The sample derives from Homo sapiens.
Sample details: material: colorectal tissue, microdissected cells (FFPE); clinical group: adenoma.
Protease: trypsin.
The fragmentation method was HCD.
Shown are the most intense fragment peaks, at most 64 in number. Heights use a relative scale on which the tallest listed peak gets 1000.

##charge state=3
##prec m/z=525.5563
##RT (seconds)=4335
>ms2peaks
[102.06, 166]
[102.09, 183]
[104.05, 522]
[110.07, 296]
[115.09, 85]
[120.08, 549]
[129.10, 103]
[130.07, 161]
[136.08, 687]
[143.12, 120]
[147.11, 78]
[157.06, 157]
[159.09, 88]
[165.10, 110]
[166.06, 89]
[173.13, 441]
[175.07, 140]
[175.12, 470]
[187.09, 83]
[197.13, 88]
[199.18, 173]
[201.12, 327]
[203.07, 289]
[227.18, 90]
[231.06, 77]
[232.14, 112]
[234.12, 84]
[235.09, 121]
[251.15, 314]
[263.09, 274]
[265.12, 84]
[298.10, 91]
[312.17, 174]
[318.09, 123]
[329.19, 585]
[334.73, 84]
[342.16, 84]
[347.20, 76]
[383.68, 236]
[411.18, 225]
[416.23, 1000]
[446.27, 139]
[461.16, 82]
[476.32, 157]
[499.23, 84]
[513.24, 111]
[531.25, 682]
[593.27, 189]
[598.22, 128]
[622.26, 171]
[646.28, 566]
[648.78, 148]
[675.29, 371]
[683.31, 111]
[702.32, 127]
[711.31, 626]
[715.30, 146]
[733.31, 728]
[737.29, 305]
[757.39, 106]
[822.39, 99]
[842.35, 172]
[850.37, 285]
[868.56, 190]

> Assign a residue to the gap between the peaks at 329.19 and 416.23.
Between the peaks lies a gap of 87.04, matching serine (S), for which the residue mass is 87.03.

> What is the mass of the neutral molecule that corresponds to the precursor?
Result 1573.647 Da; calc: (m/z − 1.00728) × 3.

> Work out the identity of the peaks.
y1+ +R = 175.12, y2+ +G = 232.14, y3+ +P = 329.19, y3++ = 165.10, y4+ +S = 416.23, y5+ +D = 531.25, y6+ +D = 646.28, y7+ +S = 733.31, b2+ +IH = 251.15, b3+ +C[+57.0215] = 411.18, b6+ +WGG = 711.31, b7+ +M = 842.35, y3-NH3+ = 312.17, y5-H2O+ = 513.24, y7-H2O+ = 715.30, a6+ = 683.31, int(SD-CO) = 175.07, int(SD) = 203.07, int(DD) = 231.06, int(HC[+57.0215]) = 298.10, int(SDD) = 318.09, imm M = 104.05, imm H = 110.07, imm W = 159.09

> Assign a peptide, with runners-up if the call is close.
IHC[+57.0215]WGGMSDDSPGR
Assignment confidence: very high